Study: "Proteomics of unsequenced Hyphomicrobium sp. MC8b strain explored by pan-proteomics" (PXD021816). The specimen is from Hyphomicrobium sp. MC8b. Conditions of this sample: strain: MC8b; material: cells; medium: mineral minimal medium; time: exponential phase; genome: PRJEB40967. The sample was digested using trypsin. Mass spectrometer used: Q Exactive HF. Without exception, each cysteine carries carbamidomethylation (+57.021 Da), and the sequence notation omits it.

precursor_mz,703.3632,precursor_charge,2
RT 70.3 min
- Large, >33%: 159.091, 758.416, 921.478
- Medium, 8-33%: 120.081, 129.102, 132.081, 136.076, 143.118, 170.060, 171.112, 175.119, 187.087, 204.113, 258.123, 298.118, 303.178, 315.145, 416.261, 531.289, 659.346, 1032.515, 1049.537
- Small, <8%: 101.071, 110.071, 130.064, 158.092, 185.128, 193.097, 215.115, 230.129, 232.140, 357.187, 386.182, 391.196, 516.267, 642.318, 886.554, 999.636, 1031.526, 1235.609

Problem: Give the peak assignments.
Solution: immonium Q at 101.071; immonium Y at 136.076; a2 at 143.118; y1-NH3 at 158.092; immonium W at 159.091; b2 at 171.112; y1 at 175.119; int LA at 185.128; y2-NH3 at 215.115; int AW-CO at 230.129; y2 at 232.140; int AW at 258.123; y3 at 303.178; int WQ at 315.145; int AWQ at 386.182; int QYV at 391.196; y4 at 416.261; y9-H2O++ at 516.267; y5 at 531.289; y6-NH3 at 642.318; y6 at 659.346; y7 at 758.416; y8 at 921.478; y9-H2O at 1031.526; y9-NH3 at 1032.515; y9 at 1049.537; y10 at 1235.609

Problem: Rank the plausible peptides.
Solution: VAWQYVQDLAGR
Estimated confidence: 99%

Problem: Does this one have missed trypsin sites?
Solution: Missed cleavages: none.

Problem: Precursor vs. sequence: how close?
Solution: The m/z should be 703.3648 in theory, so the error is -2.2 ppm.

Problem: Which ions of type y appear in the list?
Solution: y1, y2, y3, y4, y5, y6, y7, y8, y9 and y10.

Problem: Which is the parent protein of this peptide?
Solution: Uncharacterized protein (SAMN04488557_1813, A0A1I7NEM2, Hyphomicrobium facile), residues 268 to 279 (shared; other genes: 1).